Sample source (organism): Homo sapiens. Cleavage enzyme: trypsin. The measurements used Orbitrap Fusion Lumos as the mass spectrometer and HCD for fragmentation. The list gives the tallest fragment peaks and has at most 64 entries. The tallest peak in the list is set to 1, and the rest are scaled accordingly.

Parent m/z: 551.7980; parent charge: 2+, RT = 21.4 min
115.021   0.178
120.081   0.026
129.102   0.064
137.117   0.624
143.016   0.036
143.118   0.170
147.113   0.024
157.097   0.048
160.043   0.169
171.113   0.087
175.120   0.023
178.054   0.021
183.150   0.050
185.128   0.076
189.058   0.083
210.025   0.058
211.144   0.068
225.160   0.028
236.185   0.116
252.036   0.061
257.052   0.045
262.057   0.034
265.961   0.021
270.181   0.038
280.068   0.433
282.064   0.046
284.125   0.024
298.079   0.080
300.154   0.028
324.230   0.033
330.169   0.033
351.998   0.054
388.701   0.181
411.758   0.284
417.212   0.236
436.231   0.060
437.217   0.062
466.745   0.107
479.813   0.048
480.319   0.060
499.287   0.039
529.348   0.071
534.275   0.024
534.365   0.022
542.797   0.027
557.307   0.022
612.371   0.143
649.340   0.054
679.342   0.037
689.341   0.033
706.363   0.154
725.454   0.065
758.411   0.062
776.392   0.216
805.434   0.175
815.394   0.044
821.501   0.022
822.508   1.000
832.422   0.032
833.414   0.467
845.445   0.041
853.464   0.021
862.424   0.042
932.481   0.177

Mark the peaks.
a2 143.118, b2 171.113, y1 185.128, b3 270.181, internal GPE 284.125, y2 300.154, y6^2 388.701, y7^2 417.212, y3 437.217, y8^2 466.745, prec-H2O^2 542.797, y5 679.342, y6 776.392, y7 833.414, y8 932.481

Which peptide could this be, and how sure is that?
* GLVGPELHDR[+10.0083] | near certain

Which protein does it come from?
Plectin (PLEC, Q15149), residues 3888 to 3897.

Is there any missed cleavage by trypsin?
The peptide contains none.

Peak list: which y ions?
y1, y2, y3, y5, y6, y7 and y8.